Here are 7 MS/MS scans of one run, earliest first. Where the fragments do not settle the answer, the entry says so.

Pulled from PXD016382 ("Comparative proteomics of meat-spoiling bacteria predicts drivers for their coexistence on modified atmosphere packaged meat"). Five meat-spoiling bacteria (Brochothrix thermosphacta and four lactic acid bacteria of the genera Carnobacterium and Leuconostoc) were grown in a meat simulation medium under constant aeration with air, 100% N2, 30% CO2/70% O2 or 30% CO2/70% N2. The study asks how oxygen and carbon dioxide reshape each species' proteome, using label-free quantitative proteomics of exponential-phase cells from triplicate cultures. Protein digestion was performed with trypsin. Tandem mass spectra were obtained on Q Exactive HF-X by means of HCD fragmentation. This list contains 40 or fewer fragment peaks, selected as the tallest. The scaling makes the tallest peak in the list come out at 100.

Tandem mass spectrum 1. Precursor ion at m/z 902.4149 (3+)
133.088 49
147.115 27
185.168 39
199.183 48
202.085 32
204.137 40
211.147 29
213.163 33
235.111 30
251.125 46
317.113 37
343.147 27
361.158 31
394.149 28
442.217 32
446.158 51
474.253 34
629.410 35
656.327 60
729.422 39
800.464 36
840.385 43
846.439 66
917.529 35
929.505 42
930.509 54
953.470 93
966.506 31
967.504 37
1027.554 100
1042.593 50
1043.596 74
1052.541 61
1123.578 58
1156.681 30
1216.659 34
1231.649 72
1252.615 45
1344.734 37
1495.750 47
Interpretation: SNDEIMEFC[Carbamidomethyl]QLNYGVTFPM[Oxidation]HQK as its M+1 isotope
Estimated probability: 55%
Matched peaks: 147.12 (y1), 202.09 (b2), 317.11 (b3), 446.16 (b4), 656.33 (y5)

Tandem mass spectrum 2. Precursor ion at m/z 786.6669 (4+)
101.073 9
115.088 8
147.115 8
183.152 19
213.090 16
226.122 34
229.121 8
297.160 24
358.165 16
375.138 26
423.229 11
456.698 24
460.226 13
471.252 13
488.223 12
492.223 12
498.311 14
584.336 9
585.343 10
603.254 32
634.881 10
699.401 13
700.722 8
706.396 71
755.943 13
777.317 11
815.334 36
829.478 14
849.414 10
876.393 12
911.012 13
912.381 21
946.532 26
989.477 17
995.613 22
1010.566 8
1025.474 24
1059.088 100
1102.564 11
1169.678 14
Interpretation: MDQIDPDPIPQAYFLEVSSPGAERPLKK as its M+2 isotope
Estimated probability: 99%
PTMs: none
Intensity explained: 78%
Cleavages seen: 16 of 27
Organism: Carnobacterium divergens
Order taken from the database: M1-Q3, P6-D7, P20-K27
Matched peaks: 101.07 (imm Q), 147.12 (y1), 213.09 (int. DP), 226.12 (int. PQ), 229.12 (int. ID), 297.16 (int. PQA), 375.14 (b3), 423.23 (int. PDPI), 460.23 (a4), 488.22 (b4), 498.31 (y9++), 585.34 (y11++), 603.25 (b5), 634.88 (y12++), 699.40 (y13++), 706.40 (y19+++), 755.94 (y14++), 815.33 (b7), 829.48 (y15++), 911.01 (y16++), 912.38 (b8), 946.53 (y17++), 995.61 (y9), 1010.57 (y18++), 1025.47 (b9), 1059.09 (y19++), 1169.68 (y11)

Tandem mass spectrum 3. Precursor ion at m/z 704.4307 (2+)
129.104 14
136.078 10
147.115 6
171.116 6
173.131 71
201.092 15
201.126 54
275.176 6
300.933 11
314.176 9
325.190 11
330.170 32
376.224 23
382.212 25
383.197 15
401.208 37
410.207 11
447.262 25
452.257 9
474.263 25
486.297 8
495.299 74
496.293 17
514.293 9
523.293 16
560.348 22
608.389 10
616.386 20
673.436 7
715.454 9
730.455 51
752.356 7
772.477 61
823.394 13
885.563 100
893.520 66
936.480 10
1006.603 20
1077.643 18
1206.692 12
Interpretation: LGAN[Ammonia-loss]AILGVSIAVAR
Estimated probability: 40%
Matched peaks: 171.12 (b2), 382.21 (a5), 410.21 (b5), 495.30 (a6), 523.29 (b6), 616.39 (y6), 715.45 (y7), 772.48 (y8), 885.56 (y9)

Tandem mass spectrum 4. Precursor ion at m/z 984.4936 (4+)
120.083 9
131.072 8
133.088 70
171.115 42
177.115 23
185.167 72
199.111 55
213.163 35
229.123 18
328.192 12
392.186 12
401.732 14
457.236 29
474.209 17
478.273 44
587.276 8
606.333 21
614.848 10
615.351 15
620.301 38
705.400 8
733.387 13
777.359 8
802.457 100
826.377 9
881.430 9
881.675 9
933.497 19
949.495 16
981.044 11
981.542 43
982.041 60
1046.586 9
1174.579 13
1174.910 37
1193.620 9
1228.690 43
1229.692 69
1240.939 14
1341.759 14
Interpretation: VLPTPMMNIIN[Deamidated]GGSHADNKVDFQEFMIMPVGAPSFK as its M+1 isotope
Estimated probability: 40%
Alternative assignments: VLPTPMMN[Deamidated]IINGGSHADNKVDFQEFMIMPVGAPSFK as its M+1 isotope [10%]; VLPTPMMNIINGGSHADN[Deamidated]KVDFQEFMIMPVGAPSFK as its M+1 isotope [5%]
Matched peaks for the first candidate: 120.08 (imm F), 185.17 (a2), 213.16 (b2), 401.73 (y8++), 478.27 (y4), 587.28 (int. PMMNI), 606.33 (y6), 705.40 (y7), 802.46 (y8), 933.50 (y9), 1046.59 (y10)

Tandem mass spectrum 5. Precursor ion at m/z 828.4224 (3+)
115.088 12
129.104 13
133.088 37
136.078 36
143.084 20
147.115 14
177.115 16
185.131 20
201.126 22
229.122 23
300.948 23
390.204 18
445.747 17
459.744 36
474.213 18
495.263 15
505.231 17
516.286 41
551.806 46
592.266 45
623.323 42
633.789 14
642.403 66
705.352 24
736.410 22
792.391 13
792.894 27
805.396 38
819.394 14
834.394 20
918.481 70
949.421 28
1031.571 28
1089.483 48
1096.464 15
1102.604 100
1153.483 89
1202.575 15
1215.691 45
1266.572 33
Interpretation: YRELQDIIAILGM[Oxidation]DELSDNEK as its M+2 isotope
Estimated probability: 99%
PTMs: oxidation on M13
Intensity explained: 72%
Cleavages seen: 14 of 20
Organism: Carnobacterium divergens
Order taken from the database: Y1-D6, N19-E20
Matched peaks: 129.10 (y1-H2O), 136.08 (imm Y), 147.12 (y1), 185.13 (int. IA), 201.13 (int. LS), 229.12 (int. DI), 390.20 (y3), 459.74 (b7++), 505.23 (y4), 516.29 (b8++), 551.81 (b9++), 592.27 (y5), 633.79 (y11++), 705.35 (y6), 805.40 (b6), 834.39 (y7), 918.48 (b7), 949.42 (y8), 1031.57 (b8), 1089.48 (y10-CH4SO), 1096.46 (y9), 1102.60 (b9), 1153.48 (y10), 1202.58 (y11-CH4SO), 1215.69 (b10), 1266.57 (y11)

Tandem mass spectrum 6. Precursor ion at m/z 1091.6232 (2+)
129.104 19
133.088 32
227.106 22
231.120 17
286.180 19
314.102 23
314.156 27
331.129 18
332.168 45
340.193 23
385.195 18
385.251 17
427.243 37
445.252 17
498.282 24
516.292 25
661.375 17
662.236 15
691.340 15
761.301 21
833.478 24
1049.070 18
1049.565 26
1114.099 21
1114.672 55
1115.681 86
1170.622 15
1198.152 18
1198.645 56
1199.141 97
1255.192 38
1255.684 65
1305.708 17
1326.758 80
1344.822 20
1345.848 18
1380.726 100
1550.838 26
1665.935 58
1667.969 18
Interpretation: MVTIAPELPGGIDLIHYLTK as its M+1 isotope
Estimated probability: 90%
PTMs: none
Intensity explained: 34%
Cleavages seen: 6 of 19
Organism: Carnobacterium divergens
Order taken from the database: M1-V2, P6-L8, P9-I15, H16-K20
Matched peaks: 129.10 (y1-H2O), 231.12 (b2), 286.18 (int. TIA), 314.16 (b3-H2O), 332.17 (b3), 340.19 (int. PEL), 385.25 (int. VTIA), 427.24 (b4-H2O), 445.25 (b4), 498.28 (b5-H2O), 516.29 (b5), 661.38 (y5), 833.48 (y15++), 1326.76 (y12), 1665.94 (y15)

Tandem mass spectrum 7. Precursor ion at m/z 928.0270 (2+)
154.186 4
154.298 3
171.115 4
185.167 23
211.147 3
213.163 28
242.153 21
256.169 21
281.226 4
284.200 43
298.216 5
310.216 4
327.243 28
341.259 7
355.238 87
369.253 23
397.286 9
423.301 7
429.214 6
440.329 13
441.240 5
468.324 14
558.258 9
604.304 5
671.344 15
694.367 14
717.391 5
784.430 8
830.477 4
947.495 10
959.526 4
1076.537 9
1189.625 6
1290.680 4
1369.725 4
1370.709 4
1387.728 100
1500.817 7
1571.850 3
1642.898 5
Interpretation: IVAALPTLEYILEQN[Ammonia-loss]GK
Estimated probability: 30%
Alternative assignments: IVAALPTIEYILEQN[Ammonia-loss]GK [30%]; IVAALPTLEYILEQ[Ammonia-loss]NGK [15%]
Matched peaks for the first candidate: 171.12 (int. VA), 185.17 (a2), 211.15 (int. LP), 213.16 (b2), 242.15 (int. VAA), 256.17 (int. AAL), 284.20 (b3), 327.24 (a4), 355.24 (b4), 429.21 (y4), 440.33 (a5), 441.24 (int. PTLE), 468.32 (b5), 558.26 (y5), 604.30 (int. PTLEY), 671.34 (y6), 694.37 (y12++), 717.39 (int. PTLEYI), 784.43 (y7), 947.50 (y8), 1076.54 (y9), 1189.63 (y10), 1290.68 (y11), 1369.73 (y12-H2O), 1370.71 (y12-NH3), 1387.73 (y12), 1500.82 (y13), 1571.85 (y14), 1642.90 (y15)